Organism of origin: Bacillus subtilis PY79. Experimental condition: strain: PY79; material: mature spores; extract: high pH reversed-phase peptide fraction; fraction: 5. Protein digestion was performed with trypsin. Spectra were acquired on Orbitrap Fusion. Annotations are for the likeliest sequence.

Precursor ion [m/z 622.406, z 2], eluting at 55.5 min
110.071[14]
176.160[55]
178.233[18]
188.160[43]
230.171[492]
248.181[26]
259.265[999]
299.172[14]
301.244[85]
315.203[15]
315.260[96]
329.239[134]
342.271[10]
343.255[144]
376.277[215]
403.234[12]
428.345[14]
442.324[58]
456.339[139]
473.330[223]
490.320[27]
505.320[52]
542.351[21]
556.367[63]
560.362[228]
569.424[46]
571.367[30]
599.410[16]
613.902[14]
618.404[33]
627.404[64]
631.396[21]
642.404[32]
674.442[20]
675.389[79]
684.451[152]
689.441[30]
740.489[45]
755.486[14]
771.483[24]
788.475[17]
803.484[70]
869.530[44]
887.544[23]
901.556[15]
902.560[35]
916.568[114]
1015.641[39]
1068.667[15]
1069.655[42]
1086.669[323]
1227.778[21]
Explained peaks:
y1 +K[TMT6plex]: 376.277
y2 +P: 473.330
y3 +S: 560.362
y4 +N[Deamidated]: 675.389
y5 +I: 788.475
y6 +L: 901.556
b1 +[TMT6plex]-I: 343.255
b2 +L: 456.339
b3 +I: 569.424
b4 +N[Deamidated]: 684.451
b5 +S: 771.483
y3-H2O: 542.351
a1: 315.260
a2: 428.345
cleaved tag: 230.171
Sequences that fit:
1. [TMT6plex]-ILIN[Deamidated]SPK[TMT6plex] | 0.99
Mods: a TMT 6/10/11-plex tag on the N-terminus, deamidation on N4 and a TMT 6/10/11-plex tag on K7
Formula: C52[13C]8H104N10[15N]2O15
Monoisotopic mass: 1242.7953 Da
Explained intensity: 42%
Cleavages seen: 6 of 6
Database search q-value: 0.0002
Measured neutral mass: 1242.797 Da